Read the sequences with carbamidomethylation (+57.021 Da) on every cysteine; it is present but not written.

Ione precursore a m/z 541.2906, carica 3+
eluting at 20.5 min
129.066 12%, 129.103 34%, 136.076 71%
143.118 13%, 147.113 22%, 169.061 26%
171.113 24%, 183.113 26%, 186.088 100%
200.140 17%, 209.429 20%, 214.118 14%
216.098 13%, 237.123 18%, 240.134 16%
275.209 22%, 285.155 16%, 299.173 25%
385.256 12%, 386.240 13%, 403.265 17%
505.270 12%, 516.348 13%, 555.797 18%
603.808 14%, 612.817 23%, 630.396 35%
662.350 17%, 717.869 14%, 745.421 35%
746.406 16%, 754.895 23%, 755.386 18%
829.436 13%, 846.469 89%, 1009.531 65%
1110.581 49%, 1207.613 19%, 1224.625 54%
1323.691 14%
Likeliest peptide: IGQVNTYTDNLQKK
Assignment confidence: 0.99
Alternative assignments: -
Monoisotopic mass: 1620.8471 Da; Precursor error: +1.7 ppm; Explained intensity: 82%; Neutral mass: 1620.850 Da
Interpreted peaks: {"y(1)-H2O": 129.103, "Y immonium": 136.076, "a(2)": 143.118, "y(1)": 147.113, "b(2)": 171.113, "internal GQ": 186.088, "internal VN": 214.118, "internal NT": 216.098, "y(2)": 275.209, "internal GQV": 285.155, "b(3)": 299.173, "y(3)-H2O": 385.256, "y(3)-NH3": 386.240, "y(3)": 403.265, "y(8)(2+)": 505.270, "y(4)": 516.348, "y(9)(2+)": 555.797, "y(10)-H2O(2+)": 603.808, "y(10)(2+)": 612.817, "y(5)": 630.396, "y(11)(2+)": 662.350, "y(12)-NH3(2+)": 717.869, "y(6)": 745.421, "y(13)(2+)": 754.895, "y(7)-NH3": 829.436, "y(7)": 846.469, "y(8)": 1009.531, "y(9)": 1110.581, "y(10)": 1224.625, "y(11)": 1323.691}

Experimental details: Species of origin: Ursus arctos arctos. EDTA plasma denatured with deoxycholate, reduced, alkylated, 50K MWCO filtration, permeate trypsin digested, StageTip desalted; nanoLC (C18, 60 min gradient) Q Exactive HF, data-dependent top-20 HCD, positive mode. Recorded for this sample: material: blood plasma (EDTA); extract: 50K MWCO filter permeate. Digested with trypsin. Fragmentation: HCD; instrument: Q Exactive HF.